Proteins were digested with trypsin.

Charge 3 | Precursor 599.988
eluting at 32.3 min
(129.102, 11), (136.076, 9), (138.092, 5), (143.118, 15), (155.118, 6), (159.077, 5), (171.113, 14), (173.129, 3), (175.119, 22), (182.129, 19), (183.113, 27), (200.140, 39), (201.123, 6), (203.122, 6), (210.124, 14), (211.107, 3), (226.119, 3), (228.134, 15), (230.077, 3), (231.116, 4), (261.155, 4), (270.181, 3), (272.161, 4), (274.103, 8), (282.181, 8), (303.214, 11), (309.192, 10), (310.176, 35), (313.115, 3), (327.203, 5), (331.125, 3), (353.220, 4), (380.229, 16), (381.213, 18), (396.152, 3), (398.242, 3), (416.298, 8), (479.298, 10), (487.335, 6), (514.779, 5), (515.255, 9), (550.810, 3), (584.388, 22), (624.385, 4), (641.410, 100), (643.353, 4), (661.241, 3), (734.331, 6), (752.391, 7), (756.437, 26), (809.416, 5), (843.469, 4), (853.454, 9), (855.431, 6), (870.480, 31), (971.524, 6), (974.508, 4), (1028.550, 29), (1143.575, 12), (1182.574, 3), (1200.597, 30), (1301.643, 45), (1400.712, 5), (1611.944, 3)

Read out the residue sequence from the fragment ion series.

The precursor at m/z 599.988 with charge 3+ has a neutral mass of 1796.942 Da.

y ladder (C-terminus first), start = water + proton (19.018):
y1 175.119: +156.101 = R
y2 303.214: +128.095 = K
y3 416.298: +113.084 = L/I
y4 487.335: +71.037 = A
y5 584.388: +97.053 = P
y6 641.410: +57.022 = G
y7 756.437: +115.027 = D
y8 870.480: +114.043 = N
y9 971.524: +101.044 = T
y10 1028.550: +57.026 = G
y11 1143.575: +115.025 = D
y12 1200.597: +57.022 = G
y13 1301.643: +101.046 = T
y14 1400.712: +99.069 = V
Mass difference, last y ion to MH+: 397.24 = a stretch that the mass alone does not identify

Start at 1.007 (a proton) and follow the b series from the N-terminus:
b2 228.134: +227.127 = a gap that may be A + R, or L/I + N, or Q + V (this step gives no order)
b3 327.203: +99.069 = V
b4 398.242: +71.039 = A

That gives [gap 227.127]VAVTGDGTNDGPALKR; these steps do not settle the rest. L is written for L/I.

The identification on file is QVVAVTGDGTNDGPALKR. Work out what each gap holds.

227.127 Da is QV, whose residues add up to 227.127.
Calculated mass 1796.938 Da; observed 1796.942 Da.

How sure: 99%
Peak annotations: VA-CO internal 143.118, TG internal 159.077, VA internal 171.113, VT-CO internal 173.129, y1 175.119, VT-H2O internal 183.113, a2 200.140, VT internal 201.123, b2-H2O 210.124, b2-NH3 211.107, GPA internal 226.119, b2 228.134, ND internal 230.077, VVA internal 270.181, AVT internal 272.161, TGD internal 274.103, PAL internal 282.181, y2 303.214, b3-H2O 309.192, b3-NH3 310.176, TND-H2O internal 313.115, b3 327.203, TND internal 331.125, b4-H2O 380.229, b4-NH3 381.213, b4 398.242, y3 416.298, b5-H2O 479.298, y4 487.335, y10++ 514.779, y5 584.388, y6-NH3 624.385, y6 641.410, b8-H2O 752.391, y7 756.437, b9-H2O 809.416, y8-NH3 853.454, y8 870.480, y9 971.524, y10 1028.550, y11 1143.575, y12 1200.597, y13 1301.643, y14 1400.712
Likely also present: KGEQINGVMSIKPNER (3+, m/z 600.65): y4 515.255, y5 643.353, y7 843.469, y8 974.508